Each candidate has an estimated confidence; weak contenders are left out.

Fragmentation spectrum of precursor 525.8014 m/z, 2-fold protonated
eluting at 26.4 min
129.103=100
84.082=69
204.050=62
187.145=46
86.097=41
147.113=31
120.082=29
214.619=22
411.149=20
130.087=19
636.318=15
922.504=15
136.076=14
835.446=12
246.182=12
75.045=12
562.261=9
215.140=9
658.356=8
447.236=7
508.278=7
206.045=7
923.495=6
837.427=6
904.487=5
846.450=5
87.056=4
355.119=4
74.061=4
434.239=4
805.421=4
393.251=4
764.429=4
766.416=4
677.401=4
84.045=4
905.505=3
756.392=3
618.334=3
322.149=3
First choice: KSGTGNIFVK - near certain
Formula: C47H79N13O14; Theoretical neutral mass: 1049.5869 Da; Precursor error: +1.2 ppm; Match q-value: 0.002; Source protein: Polyadenylate-binding protein (PF3D7_1224300, Q8I5H4); Residues: 100-109; Species: Plasmodium falciparum; Precursor neutral mass: 1049.588 Da
Identified fragments: {"immonium T": 74.061, "immonium K-NH3": 84.082, "immonium L/I": 86.097, "immonium N": 87.056, "immonium F": 120.082, "y(1)-H2O": 129.103, "y(1)-NH3": 130.087, "y(1)": 147.113, "y(2)": 246.182, "y(3)": 393.251, "b(7)": 658.356, "y(6)": 677.401, "b(8)": 805.421, "b(9)": 904.487, "y(9)": 922.504}

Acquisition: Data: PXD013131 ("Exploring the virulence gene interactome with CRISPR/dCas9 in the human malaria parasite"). This sample is of Plasmodium falciparum 3D7 origin. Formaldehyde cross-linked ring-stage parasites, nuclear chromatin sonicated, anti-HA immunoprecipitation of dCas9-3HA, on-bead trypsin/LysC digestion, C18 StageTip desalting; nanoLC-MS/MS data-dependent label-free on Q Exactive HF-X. The digesting enzyme was trypsin. Instrument: Q Exactive HF-X (fragmentation by HCD).